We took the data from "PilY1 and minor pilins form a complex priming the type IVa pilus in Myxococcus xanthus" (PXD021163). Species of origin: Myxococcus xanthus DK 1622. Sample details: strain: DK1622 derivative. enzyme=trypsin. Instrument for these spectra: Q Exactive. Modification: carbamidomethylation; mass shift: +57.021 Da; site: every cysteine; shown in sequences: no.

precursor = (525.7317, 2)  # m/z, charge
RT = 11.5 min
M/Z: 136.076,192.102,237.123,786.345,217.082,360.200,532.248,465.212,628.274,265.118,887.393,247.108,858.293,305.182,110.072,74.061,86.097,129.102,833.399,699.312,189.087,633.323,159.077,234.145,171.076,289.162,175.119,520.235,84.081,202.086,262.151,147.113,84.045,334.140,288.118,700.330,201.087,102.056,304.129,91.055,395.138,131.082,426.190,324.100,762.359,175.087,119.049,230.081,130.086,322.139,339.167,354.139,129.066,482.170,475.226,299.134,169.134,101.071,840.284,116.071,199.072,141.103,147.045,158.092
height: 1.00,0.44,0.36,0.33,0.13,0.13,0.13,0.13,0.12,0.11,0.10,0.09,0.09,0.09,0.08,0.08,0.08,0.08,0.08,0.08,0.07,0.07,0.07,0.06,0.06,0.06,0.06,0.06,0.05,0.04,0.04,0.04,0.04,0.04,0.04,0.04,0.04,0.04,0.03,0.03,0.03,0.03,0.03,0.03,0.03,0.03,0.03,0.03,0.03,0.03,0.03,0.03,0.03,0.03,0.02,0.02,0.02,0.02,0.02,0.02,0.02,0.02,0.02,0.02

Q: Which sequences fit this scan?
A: YTSAYCASK, 99%

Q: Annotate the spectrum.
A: imm(Y) 136.076, a2 237.123, y7 786.345, y4 465.212, y5 628.274, b2 265.118, y8 887.393, b2-H2O 247.108, y3 305.182, imm(T) 74.061, y1-H2O 129.102, y6 699.312, int(TS) 189.087, int(SA) 159.077, y2 234.145, int(TS-H2O) 171.076, imm(K-NH3) 84.081, y1 147.113, b3-H2O 334.140, int(SAY-H2O) 304.129, int(AYC) 395.138, int(SA-CO) 131.082, int(YC) 324.100, y1-NH3 130.086, int(SAY) 322.139, int(SAYC) 482.170
Likely co-fragmented peptide: EDDYHTDPAGDAGGR/3 at m/z 525.88, with y1 175.119, y3 289.162, y4 360.200, y5 475.226, y6 532.248